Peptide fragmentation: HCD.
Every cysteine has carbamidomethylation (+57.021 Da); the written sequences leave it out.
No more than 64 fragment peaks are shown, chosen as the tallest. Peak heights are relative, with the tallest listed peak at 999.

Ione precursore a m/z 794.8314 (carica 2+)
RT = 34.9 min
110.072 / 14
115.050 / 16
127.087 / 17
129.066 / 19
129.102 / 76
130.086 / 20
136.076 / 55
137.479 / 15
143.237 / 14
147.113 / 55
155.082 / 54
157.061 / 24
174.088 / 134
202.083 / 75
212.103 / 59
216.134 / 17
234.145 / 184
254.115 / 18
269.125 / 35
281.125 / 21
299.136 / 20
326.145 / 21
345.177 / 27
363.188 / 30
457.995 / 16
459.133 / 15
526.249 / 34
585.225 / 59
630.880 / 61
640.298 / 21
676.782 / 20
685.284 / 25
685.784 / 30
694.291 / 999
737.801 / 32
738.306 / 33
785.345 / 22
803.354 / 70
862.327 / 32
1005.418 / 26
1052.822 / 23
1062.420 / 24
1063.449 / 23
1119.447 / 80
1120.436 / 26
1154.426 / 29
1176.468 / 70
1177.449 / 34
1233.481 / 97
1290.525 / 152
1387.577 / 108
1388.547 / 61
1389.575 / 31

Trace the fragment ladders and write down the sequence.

Precursor neutral mass is 1587.648 Da (m/z 794.8314, charge state 2+).

y series from the C-terminal end, starting value H2O + H+ (19.018):
y1 147.113: +128.095 = K
y2 234.145: +87.032 = S
y3 363.188: +129.043 = E
y4 526.249: +163.061 = Y
y5 640.298: +114.049 = N
y6 803.354: +163.056 = Y
y8 1005.418: +202.064 = possibly A + M, or D + S
y9 1062.420: +57.002 = G
y10 1119.447: +57.027 = G
y11 1176.468: +57.021 = G
y12 1233.481: +57.013 = G
Last y -> MH+ (whole peptide): 355.17 = a gap that this step does not resolve

b series read N-terminus first; origin at a proton (1.007):
b2 202.083: +201.076 = possibly N + S
b3 299.136: +97.053 = P

Between the cleavages of b 299.136 and y 1233.481, by the precursor mass: 57.05 = G

Putting the steps together: [gap 201.076]PGGGGG[gap 202.064]YNYESK. This is not a full sequence.

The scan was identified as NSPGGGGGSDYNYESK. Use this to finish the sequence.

The gap of 201.076 is NS, calculated 201.075.
The gap of 202.064 is SD, calculated 202.059.
Calculated mass 1587.644 Da; observed 1587.648 Da.

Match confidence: 0.99
Annotation:
mz,ion
115.050,int(GG)
127.087,int(PG-CO)
129.102,y1-H2O
130.086,y1-NH3
136.076,immonium Y
147.113,y1
155.082,int(PG)
174.088,a2
202.083,b2
212.103,int(PGG)
216.134,y2-H2O
234.145,y2
269.125,int(PGGG)
281.125,b3-H2O
299.136,b3
326.145,int(PGGGG)
345.177,y3-H2O
363.188,y3
526.249,y4
640.298,y5
685.284,y14-H2O++
685.784,y14-NH3++
694.291,y14++
737.801,y15++
738.306,y15++ M+1
785.345,y6-H2O
803.354,y6
1005.418,y8
1062.420,y9
1119.447,y10
1176.468,y11
1233.481,y12
1290.525,y13
1387.577,y14